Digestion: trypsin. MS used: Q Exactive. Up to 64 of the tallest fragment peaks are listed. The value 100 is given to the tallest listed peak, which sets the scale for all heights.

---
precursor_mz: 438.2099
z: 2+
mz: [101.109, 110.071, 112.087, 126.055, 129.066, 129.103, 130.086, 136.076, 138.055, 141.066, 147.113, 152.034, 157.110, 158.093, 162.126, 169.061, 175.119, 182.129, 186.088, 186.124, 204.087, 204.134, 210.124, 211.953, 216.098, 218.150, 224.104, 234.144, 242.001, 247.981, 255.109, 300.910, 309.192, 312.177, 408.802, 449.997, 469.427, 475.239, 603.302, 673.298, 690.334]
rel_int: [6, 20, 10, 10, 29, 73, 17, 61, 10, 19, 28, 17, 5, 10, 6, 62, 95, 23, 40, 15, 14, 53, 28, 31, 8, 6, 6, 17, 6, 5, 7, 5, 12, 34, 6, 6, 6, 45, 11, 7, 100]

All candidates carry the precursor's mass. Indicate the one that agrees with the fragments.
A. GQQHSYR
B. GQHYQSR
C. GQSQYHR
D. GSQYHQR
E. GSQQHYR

Select C (GQSQYHR).

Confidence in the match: high
Annotation: 110.071 Imm-H, 112.087 Imm-R-17, 136.076 Imm-Y, 157.110 y1-18, 158.093 a2, 169.061 b2-17, 175.119 y1, 186.088 b2, 216.098 internal QS, 255.109 b3-18, 312.177 y2, 475.239 y3, 603.302 y4, 673.298 y5-17, 690.334 y5